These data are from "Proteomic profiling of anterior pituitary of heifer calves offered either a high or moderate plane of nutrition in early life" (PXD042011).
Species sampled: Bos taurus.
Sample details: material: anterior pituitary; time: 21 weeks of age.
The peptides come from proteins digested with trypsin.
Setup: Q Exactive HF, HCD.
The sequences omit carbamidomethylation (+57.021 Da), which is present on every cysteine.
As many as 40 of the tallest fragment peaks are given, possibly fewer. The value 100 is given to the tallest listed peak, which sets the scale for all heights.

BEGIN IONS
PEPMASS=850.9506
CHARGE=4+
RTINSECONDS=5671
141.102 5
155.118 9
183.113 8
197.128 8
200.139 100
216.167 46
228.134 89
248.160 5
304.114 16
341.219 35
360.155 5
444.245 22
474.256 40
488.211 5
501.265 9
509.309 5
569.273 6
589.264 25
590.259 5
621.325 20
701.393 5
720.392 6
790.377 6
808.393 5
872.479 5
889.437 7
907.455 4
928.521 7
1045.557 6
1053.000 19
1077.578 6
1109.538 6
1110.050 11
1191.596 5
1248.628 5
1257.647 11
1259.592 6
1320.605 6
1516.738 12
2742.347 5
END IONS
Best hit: DPVWAPAVAVAPTSVQSPVVTAPVATVSAMPQEK, tentative
Measured neutral mass: 3399.773 Da
Fragment matches:
m/z 501.265: y4
m/z 569.273: b5
m/z 790.377: y7
m/z 889.437: y8
m/z 907.455: b9
m/z 1077.578: b11
m/z 1257.647: y12